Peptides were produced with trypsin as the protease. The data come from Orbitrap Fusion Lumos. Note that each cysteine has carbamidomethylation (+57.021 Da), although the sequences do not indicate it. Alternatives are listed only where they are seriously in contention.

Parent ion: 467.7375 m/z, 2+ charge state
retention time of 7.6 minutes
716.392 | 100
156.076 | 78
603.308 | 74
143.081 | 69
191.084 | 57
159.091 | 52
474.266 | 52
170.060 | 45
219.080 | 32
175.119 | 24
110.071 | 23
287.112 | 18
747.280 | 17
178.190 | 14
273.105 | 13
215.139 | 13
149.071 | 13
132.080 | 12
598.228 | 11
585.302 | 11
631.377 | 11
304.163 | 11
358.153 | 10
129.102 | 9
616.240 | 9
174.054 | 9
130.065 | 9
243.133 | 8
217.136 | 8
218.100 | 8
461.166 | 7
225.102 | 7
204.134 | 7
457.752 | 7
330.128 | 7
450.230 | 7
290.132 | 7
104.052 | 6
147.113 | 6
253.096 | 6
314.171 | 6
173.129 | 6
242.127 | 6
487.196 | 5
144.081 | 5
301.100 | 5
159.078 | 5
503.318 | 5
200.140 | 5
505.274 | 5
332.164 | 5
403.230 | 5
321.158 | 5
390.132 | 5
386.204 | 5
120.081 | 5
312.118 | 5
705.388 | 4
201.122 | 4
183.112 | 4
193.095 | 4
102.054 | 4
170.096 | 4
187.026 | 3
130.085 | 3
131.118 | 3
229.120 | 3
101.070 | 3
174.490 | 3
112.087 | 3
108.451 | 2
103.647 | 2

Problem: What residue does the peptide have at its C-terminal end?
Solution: Arginine, symbol R.

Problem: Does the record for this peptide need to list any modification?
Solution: No, there is none to report.

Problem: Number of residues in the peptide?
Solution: Residue count: 8.

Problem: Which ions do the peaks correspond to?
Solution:
y6: 716.39
y5: 603.31
a2: 191.08
y4: 474.27
b2: 219.08
y1: 175.12
y5-H2O: 585.30
y2: 304.16
Imm-M: 104.05
int(LEA): 314.17
b3: 332.16
y3: 403.23
y3-NH3: 386.20
Imm-E: 102.05
y4-NH3++: 229.12
Imm-R-NH3: 112.09

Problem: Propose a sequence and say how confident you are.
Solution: SMLEAVER, 99%

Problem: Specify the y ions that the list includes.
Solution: y1, y2, y3, y4, y5 and y6.

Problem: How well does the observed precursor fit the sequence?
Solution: Error +1.6 ppm vs. calculated m/z 467.7368.

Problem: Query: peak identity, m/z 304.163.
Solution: The peak at m/z 304.163 is the ion y2, which here means the last 2 residues (ER), charge 1+.

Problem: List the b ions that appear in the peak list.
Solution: b2 and b3.